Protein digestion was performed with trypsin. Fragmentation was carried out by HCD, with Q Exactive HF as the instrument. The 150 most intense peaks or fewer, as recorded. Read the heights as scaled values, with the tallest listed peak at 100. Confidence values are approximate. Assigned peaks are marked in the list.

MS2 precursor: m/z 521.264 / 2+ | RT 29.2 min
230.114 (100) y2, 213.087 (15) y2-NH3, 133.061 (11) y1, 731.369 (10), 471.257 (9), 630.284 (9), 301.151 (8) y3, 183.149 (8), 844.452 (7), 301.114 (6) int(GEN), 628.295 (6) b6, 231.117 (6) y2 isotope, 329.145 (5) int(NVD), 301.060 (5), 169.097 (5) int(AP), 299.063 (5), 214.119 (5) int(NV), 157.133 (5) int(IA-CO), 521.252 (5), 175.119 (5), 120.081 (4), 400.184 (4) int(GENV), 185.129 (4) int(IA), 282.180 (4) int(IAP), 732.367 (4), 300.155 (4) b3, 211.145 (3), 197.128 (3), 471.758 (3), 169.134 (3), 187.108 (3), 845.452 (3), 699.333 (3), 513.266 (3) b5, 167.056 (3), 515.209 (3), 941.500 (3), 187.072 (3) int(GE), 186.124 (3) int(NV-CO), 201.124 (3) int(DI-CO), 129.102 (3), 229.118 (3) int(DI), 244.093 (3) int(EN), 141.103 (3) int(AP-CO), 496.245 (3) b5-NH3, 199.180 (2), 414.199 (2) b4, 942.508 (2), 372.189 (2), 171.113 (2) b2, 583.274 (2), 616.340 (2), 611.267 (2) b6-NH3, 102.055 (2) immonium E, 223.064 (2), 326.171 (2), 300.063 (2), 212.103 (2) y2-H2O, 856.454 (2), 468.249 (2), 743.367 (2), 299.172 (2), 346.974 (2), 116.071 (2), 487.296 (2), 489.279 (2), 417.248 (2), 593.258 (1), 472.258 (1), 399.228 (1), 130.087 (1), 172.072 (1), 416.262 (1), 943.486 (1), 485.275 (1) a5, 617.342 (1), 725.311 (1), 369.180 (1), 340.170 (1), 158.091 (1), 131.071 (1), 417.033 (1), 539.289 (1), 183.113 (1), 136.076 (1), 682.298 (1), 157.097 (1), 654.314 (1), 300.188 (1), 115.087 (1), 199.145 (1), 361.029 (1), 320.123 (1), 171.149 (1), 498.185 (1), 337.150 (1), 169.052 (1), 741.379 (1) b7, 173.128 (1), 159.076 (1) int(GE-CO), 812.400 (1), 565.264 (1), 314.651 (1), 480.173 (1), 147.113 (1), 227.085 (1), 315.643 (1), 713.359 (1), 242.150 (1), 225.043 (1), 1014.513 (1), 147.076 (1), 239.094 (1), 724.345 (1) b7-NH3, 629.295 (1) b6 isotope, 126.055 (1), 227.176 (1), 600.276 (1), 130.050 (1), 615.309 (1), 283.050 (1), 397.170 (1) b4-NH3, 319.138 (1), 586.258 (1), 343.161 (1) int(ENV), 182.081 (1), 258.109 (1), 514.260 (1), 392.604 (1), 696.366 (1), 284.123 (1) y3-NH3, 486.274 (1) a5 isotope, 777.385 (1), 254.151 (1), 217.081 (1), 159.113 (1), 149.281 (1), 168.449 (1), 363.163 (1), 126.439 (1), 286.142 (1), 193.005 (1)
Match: IGENVDIAPN
Reliability: 99%
Mods: none
Theoretical neutral mass: 1040.5138 Da
Explained intensity: 52%
Bond coverage: 8 of 9
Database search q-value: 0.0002
Cleavage: one end was not made by the enzyme